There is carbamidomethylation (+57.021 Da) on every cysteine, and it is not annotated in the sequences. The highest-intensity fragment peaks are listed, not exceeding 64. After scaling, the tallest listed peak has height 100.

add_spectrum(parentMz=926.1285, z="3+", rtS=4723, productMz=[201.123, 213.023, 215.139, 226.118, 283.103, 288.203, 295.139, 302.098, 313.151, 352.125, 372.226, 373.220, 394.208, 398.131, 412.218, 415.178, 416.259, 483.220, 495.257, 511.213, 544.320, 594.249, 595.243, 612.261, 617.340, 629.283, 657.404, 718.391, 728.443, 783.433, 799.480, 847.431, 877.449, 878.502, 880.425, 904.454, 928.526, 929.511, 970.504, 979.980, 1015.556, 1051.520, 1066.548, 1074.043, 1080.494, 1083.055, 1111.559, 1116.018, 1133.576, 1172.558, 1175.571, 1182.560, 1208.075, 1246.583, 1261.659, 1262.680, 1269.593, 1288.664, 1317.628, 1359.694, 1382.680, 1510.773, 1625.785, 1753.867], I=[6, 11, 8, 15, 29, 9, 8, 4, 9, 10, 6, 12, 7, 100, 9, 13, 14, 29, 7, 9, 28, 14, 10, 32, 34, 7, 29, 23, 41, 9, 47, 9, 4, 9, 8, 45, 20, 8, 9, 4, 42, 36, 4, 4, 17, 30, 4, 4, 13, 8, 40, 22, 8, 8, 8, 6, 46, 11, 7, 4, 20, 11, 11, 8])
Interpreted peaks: 373.220 y3 +PTR; 617.340 y5 +PF; 718.391 y6 +T; 847.431 y7 +E; 904.454 y8 +G; 1051.520 y9 +F; 1182.560 y10 +M; 1269.593 y11 +S; 1382.680 y12 +L; 1510.773 y13 +K; 1625.785 y14 +D; 877.449 y15^2 +K; 970.504 y17^2 +SV; 1083.055 y19^2 +PQ; 1133.576 y20^2 +T; 283.103 b3 +[-17.0265]-QGN; 398.131 b4 +D; 511.213 b5 +I; 612.261 b6 +T; 1074.043 y19-18^2; 594.249 b6-18; 483.220 a5; 201.123 int(LS); 215.139 int(IT); 226.118 int(PQ); 295.139 int(PQS-18); 313.151 int(PQS); 372.226 int(KDK); 412.218 int(PQSV)
Rank 1: [-17.0265]-QGNDITPQSVKDKLSMFGETPFPTR
Conf.: near certain
Also possible: none
Elemental formula: C122H190N32O40S
Calculated mass: 2775.3538 Da
Precursor mass error: +3.6 ppm
Matched intensity: 56%
From protein: Uncharacterized protein (DPMN_108715, A0A9D4K9F4)
Protein positions: 647-671
Neutral mass: 2775.364 Da
Residues the ladder does not order: Q1-N3, P7-Q8, S9-V10, P21-F22, P23-R25

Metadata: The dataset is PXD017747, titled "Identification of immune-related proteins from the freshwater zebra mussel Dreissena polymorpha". In terms of species, the sample is from Dreissena polymorpha. Peptides were generated by digestion with trypsin. Source instrument: Q Exactive HF.